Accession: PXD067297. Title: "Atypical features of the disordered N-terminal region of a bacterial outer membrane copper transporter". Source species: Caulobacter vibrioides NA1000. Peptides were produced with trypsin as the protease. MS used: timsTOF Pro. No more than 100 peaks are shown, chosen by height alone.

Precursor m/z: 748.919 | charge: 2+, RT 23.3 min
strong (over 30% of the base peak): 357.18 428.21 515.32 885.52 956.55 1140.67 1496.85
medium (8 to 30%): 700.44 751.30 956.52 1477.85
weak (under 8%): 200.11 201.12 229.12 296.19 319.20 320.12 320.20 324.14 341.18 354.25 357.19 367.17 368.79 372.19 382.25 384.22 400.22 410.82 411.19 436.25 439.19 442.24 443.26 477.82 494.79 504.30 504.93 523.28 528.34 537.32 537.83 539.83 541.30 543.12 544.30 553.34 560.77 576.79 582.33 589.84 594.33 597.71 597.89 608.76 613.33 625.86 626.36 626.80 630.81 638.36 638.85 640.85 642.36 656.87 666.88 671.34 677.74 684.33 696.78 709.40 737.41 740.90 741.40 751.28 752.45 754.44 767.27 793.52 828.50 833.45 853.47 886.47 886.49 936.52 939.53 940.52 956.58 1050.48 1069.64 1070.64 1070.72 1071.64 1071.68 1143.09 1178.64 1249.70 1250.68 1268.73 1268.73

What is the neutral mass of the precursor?
Result 1495.823 Da; calc: (m/z − 1.00728) × 2.

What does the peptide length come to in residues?
The peptide is 14 residues long.

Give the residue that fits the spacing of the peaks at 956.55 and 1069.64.
The separation is 113.09, consistent with leucine or isoleucine (L/I) at residue mass 113.08.

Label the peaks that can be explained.
y3+ at 319.20, y5+ at 515.32, y6+ at 700.44, y7+ at 828.50, y8+ at 885.52, y8++ at 443.26, y9+ at 956.55, y10+ at 1069.64, y11+ at 1140.67, y12+ at 1268.73, b2+ at 229.12, b3+ at 357.18, b4+ at 428.21, b5+ at 541.30, b11+ at 1178.64, b12+ at 1249.70, y9-NH3+ at 939.53, y12-H2O++ at 625.86, y12-NH3++ at 626.36, b4-NH3+ at 411.19, b5-H2O+ at 523.28, b6-H2O+ at 594.33, a2+ at 201.12, a4+ at 400.22, parent+ at 1496.85, internal K(+57.02)PV at 382.25, internal QAIA at 384.22, internal AGQK(+57.02) at 442.24, y10+ iso1 at 1070.64, y10+ iso2 at 1071.64

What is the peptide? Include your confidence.
DLQAIAGQK(+57.02)PVATK
Assignment confidence: 90%